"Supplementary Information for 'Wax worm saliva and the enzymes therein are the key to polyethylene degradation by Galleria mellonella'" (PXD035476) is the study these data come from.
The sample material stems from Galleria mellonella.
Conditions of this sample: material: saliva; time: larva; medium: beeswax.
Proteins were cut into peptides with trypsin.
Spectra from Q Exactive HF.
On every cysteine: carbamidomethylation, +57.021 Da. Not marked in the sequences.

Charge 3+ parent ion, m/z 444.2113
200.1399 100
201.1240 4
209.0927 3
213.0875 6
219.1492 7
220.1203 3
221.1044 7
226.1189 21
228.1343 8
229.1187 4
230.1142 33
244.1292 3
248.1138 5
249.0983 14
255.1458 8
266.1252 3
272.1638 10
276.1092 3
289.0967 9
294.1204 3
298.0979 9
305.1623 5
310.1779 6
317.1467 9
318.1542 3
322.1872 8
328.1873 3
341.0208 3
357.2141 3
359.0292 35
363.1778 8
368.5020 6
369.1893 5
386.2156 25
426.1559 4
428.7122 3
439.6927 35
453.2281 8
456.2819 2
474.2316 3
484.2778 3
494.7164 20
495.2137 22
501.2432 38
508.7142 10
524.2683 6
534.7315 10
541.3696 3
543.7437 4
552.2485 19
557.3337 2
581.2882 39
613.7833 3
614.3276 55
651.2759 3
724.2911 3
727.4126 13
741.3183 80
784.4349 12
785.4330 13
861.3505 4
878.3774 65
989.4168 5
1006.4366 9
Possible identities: {"NIPQHCGAMFR": "very strong"}
Mods: only the fixed ones
Formula: C56H87N19O15S2
Theoretical neutral mass: 1329.6070 Da
Matched intensity: 40%
Bonds covered: 7 of 10
From protein: Uncharacterized protein LOC113523409 (LOC113523409, A0ABM3N6Z2)
Position in protein: 272-282
Taxon: Galleria mellonella
Order not fixed by the main ion series: N1-I2, Q4-H5, F10-R11
Peak identities: a2 at 200.1399; PQ internal at 226.1189; b2 at 228.1343; QH internal at 266.1252; CGA internal at 289.0967; HC internal at 298.0979; y2-NH3 at 305.1623; y2 at 322.1872; PQH internal at 363.1778; y9+++ at 368.5020; QHC internal at 426.1559; y3 at 453.2281; y4 at 524.2683; y9++ at 552.2485; y5 at 581.2882; y6-NH3 at 724.2911; y6 at 741.3183; y8-NH3 at 989.4168; y8 at 1006.4366